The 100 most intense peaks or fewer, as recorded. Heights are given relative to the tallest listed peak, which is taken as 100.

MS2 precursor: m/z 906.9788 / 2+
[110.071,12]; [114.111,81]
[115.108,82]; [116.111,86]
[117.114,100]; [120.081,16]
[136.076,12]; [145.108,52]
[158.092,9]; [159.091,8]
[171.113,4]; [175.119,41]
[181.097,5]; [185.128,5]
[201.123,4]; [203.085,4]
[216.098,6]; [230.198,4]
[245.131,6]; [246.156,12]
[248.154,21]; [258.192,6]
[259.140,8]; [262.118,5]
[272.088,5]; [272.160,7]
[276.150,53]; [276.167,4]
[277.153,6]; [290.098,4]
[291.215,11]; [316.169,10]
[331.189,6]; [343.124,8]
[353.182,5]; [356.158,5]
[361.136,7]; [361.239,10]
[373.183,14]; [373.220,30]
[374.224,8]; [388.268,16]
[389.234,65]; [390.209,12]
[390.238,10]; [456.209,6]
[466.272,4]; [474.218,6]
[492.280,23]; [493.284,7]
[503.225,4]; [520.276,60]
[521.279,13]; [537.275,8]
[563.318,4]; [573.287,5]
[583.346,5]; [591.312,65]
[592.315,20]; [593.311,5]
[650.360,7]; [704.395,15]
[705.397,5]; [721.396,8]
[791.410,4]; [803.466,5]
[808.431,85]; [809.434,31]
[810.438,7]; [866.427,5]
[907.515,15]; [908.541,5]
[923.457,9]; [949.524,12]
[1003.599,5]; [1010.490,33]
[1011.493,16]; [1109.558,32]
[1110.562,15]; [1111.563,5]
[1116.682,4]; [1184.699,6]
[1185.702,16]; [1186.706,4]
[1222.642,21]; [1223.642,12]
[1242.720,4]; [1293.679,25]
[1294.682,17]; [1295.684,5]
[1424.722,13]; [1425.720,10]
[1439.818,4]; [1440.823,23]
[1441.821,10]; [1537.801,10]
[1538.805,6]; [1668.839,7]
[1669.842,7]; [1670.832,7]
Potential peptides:
- (+144.10)-MLMALVSDSALFNTR, 99%
Modifications: an iTRAQ 4-plex tag on the N-terminus | Elemental formula: C76[13C]3H133N20[15N]O23S2 | Precursor error: +1.9 ppm | Precursor neutral mass: 1811.943 Da | Order not fixed by the main ion series: none
Assigned peaks:
114.111 reporter ion
115.108 reporter ion
116.111 reporter ion
117.114 reporter ion
120.081 F immonium
145.108 intact tag
158.092 y1-NH3
175.119 y1
185.128 int(AL)
203.085 int(MA)
216.098 int(NT)
245.131 int(LM)
248.154 a1
259.140 y2-NH3
262.118 int(FN)
272.088 int(SDS-H2O)
272.160 int(SAL)
276.150 b1
276.167 y2
277.153 b1 M+1
290.098 int(SDS)
316.169 int(LMA)
361.136 int(SDSA)
361.239 a2
373.183 y3-NH3
389.234 b2
390.209 y3
390.238 b2 M+1
492.280 a3
493.284 a3 M+1
520.276 b3
521.279 b3 M+1
537.275 y4
563.318 a4
591.312 b4
592.315 b4 M+1
650.360 y5
704.395 b5
705.397 b5 M+1
721.396 y6
791.410 y7-NH3
803.466 b6
808.431 y7
809.434 y7 M+1
810.438 y7 M+2
923.457 y8
1010.490 y9
1011.493 y9 M+1
1109.558 y10
1110.562 y10 M+1
1111.563 y10 M+2
1222.642 y11
1223.642 y11 M+1
1293.679 y12
1294.682 y12 M+1
1295.684 y12 M+2
1424.722 y13
1425.720 y13 M+1

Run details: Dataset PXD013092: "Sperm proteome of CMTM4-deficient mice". Derived from Mus musculus. Sample details: material: sperm; itraq mix: Cmtm4 knockout and wild type. Protein digestion was performed with trypsin. Instrument = Q Exactive.